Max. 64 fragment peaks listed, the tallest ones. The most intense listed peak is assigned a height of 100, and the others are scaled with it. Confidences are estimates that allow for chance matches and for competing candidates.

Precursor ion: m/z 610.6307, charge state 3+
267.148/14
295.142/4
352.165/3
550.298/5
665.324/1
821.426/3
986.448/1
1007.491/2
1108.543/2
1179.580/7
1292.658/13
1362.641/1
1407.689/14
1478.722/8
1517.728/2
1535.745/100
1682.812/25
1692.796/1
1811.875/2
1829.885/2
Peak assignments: 550.298 [y_4], 665.324 [y_5], 821.426 [y_6], 1007.491 [y_8], 1108.543 [y_9], 1179.580 [y_10], 1292.658 [y_11], 1407.689 [y_12], 1478.722 [y_13], 1535.745 [y_14], 1682.812 [y_15], 295.142 [b_2], 352.165 [b_3], 1517.728 [y_14-H2O], 267.148 [a_2], 1829.885 [prec]
Best hit: FFGADLATADRDIFDR
Match probability: 99%
Alternative assignments: none close
Modified residues: none; Monoisotopic mass: 1828.8744 Da; Error: -2.3 ppm; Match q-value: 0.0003; Source protein: Serine hydroxymethyltransferase (glyA, Q9A8J6); Protein positions: 10-25; Organism: Caulobacter vibrioides; Neutral mass: 1828.870 Da; Specificity: one end was not made by the enzyme; Stretches of unproven order: A9-D10, I13-R16

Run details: Species sampled: Caulobacter vibrioides NA1000. Conditions of this sample: strain: NA1000; material: whole cells. Digestion: trypsin. Data were collected on timsTOF Pro.